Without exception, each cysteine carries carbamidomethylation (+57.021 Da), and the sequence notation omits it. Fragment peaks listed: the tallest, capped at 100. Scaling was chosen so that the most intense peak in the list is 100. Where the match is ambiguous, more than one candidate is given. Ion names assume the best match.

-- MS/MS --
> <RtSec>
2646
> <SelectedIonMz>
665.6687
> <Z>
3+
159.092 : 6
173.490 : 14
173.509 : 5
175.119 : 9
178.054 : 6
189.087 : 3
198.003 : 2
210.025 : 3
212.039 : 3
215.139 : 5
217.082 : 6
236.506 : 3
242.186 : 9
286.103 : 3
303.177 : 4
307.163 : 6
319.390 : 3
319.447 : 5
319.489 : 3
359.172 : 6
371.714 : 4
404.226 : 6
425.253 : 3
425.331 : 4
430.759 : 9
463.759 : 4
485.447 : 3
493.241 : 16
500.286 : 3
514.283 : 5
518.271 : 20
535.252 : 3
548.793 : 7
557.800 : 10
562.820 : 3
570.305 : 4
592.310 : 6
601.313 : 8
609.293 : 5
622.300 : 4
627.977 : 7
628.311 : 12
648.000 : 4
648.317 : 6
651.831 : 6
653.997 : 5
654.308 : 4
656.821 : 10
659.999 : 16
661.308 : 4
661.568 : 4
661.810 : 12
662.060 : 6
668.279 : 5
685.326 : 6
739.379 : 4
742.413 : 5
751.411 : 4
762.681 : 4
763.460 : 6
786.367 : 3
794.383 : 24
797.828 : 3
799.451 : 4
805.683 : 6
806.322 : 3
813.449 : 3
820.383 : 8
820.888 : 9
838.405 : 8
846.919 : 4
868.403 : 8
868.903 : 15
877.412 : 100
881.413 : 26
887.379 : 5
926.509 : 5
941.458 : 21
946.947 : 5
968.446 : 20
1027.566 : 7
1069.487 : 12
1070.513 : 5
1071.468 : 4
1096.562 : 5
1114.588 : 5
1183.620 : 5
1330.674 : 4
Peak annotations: 175.119 y1, 189.087 int. TS, 217.082 int. DT, 242.186 b2, 303.177 y2, 404.226 y3, 463.759 b8 2+, 514.283 b9 2+, 518.271 y4, 535.252 y9 2+, 548.793 b10-H2O 2+, 557.800 b10 2+, 592.310 b11-H2O 2+, 601.313 b11 2+, 627.977 y16 3+, 628.311 y16 3+ isotope, 648.317 y5-NH3, 656.821 b12-H2O 2+, 659.999 precursor-NH3 3+, 739.379 b13 2+, 794.383 y6, 820.383 y14 2+, 820.888 y14 2+ isotope, 838.405 b15-NH3 2+, 846.919 b15 2+, 868.403 y15-H2O 2+, 868.903 y15-NH3 2+, 877.412 y15 2+, 881.413 y7, 926.509 b8, 941.458 y16 2+, 968.446 y8, 1027.566 b9, 1069.487 y9, 1096.562 b10-H2O, 1114.588 b10, 1183.620 b11-H2O, 1330.674 b12
Plausible peptides:
1) LKNARLDDTSSEFNTQR - 0.99
Chemical formula: C82H135N27O31
Mass error: +1.3 ppm
Cleavages seen: 12 of 16
Neutral mass: 1993.984 Da
Residues whose order the peaks leave open: A4-D8

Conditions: Proteolysis was carried out with trypsin. How were the ions fragmented? By HCD.